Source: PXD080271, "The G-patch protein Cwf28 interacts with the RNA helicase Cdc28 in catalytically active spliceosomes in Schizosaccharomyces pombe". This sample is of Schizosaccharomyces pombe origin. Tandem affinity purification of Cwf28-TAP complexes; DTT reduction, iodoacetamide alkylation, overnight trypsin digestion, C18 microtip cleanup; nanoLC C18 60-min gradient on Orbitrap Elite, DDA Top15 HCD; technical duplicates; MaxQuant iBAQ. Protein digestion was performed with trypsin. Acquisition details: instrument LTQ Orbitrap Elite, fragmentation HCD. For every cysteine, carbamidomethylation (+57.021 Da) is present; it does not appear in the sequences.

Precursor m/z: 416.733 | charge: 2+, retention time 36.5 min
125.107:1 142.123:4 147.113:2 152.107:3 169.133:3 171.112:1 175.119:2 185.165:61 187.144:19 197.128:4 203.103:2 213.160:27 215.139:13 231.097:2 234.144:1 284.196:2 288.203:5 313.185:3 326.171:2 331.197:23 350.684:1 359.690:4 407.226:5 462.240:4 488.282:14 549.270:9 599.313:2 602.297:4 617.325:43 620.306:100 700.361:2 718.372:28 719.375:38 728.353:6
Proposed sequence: IVASMPSK
Posterior probability: 99%
Theoretical neutral mass: 831.4524 Da; Cleavages seen: 7 of 7; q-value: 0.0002; Protein match: Elongator complex protein 1 (elp1, O59704)
What each peak is:
m/z 147.113: y1+ +K
m/z 234.144: y2+ +S
m/z 331.197: y3+ +P
m/z 462.240: y4+ +M
m/z 549.270: y5+ +S
m/z 620.306: y6+ +A
m/z 719.375: y7+ +V
m/z 213.160: b2+ +IV
m/z 284.196: b3+ +A
m/z 313.185: y3-H2O+
m/z 602.297: y6-H2O+
m/z 185.165: a2+
m/z 171.112: int. VA